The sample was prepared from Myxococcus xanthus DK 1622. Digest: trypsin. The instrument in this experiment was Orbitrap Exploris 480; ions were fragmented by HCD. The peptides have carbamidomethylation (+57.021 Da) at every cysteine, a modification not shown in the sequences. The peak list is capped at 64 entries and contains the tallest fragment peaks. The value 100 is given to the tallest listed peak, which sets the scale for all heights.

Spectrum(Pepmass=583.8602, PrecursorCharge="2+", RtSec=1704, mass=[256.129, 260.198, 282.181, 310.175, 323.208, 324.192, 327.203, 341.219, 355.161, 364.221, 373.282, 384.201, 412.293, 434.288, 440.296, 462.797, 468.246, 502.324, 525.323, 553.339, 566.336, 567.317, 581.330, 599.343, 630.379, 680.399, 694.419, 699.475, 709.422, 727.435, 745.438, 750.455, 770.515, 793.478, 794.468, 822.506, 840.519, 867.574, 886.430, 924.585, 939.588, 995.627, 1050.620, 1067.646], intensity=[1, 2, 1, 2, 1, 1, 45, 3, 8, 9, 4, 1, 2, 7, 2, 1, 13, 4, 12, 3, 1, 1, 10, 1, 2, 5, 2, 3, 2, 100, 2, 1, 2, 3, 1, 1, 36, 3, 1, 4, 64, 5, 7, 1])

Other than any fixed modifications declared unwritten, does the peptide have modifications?
No reportable modification.

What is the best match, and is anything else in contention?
{"VQVIPQELLK": 0.99}

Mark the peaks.
y2 260.198, b3-17 310.175, b3 327.203, QVI internal 341.219, PQE internal 355.161, y6^2+ 364.221, y3 373.282, IPQE internal 468.246, y4 502.324, y9-18^2+ 525.323, PQELL internal 581.330, y5 630.379, y6-18 709.422, y6 727.435, y7-18 822.506, y7 840.519, y8 939.588, y9-17 1050.620, y9 1067.646

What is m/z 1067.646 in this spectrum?
The peak at m/z 1067.646 is the ion y9, which here means the last 9 residues (QVIPQELLK), charge 1+.

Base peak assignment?
mz=727.435; ion=y6; description=the last 6 residues (PQELLK), charge 1+

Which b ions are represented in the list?
b3.